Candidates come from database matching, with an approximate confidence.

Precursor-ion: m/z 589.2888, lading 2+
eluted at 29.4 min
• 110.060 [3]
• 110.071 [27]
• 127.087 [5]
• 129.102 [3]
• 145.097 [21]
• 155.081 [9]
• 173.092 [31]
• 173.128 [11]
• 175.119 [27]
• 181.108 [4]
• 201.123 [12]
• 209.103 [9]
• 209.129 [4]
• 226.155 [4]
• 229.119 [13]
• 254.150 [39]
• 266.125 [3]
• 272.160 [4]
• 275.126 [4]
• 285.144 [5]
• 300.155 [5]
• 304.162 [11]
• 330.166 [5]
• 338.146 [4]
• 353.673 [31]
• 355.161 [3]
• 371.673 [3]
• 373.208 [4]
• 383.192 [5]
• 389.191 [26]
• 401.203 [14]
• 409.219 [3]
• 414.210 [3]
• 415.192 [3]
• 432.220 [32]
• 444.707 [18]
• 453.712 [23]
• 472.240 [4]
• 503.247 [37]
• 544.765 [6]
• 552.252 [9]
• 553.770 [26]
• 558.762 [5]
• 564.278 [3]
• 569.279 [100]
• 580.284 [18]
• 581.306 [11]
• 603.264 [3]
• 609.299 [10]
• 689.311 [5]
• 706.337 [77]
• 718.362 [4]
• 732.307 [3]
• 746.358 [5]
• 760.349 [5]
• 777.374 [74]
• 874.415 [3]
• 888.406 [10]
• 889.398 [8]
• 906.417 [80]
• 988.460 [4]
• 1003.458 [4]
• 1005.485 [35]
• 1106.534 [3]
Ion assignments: 175.119 [y1] | 304.162 [y2] | 432.220 [y3] | 569.279 [y4] | 706.337 [y5] | 353.673 [y5^2+] | 777.374 [y6] | 389.191 [y6^2+] | 906.417 [y7] | 453.712 [y7^2+] | 1005.485 [y8] | 503.247 [y8^2+] | 1106.534 [y9] | 553.770 [y9^2+] | 173.092 [b2] | 272.160 [b3] | 401.203 [b4] | 472.240 [b5] | 609.299 [b6] | 746.358 [b7] | 874.415 [b8] | 1003.458 [b9] | 414.210 [y3-18] | 415.192 [y3-17] | 552.252 [y4-17] | 689.311 [y5-17] | 760.349 [y6-17] | 888.406 [y7-18] | 889.398 [y7-17] | 444.707 [y7-18^2+] | 988.460 [y8-17] | 544.765 [y9-18^2+] | 155.081 [b2-18] | 254.150 [b3-18] | 383.192 [b4-18] | 145.097 [a2] | 373.208 [a4] | 581.306 [a6] | 718.362 [a7] | 580.284 [parent-18^2+] | 173.128 [int. TV-28] | 181.108 [int. AH-28] | 201.123 [int. TV] | 209.103 [int. AH] | 229.119 [int. VE] | 266.125 [int. HQ] | 275.126 [int. HH] | 300.155 [int. VEA] | 330.166 [int. TVE] | 338.146 [int. EAH] | 110.071 [immonium H]
Best hit: ATVEAHHQER [very strong]
Modifications: none
Elemental formula: C48H76N18O17
Calculated mass: 1176.5636 Da
Precursor error: -0.5 ppm
Intensity explained: 95%
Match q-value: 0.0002
Measured neutral mass: 1176.563 Da
Specificity: one end was not made by the enzyme
Order taken from the database: none

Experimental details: Digestion: trypsin. The instrument was Orbitrap Exploris 480, and the fragmentation method was HCD.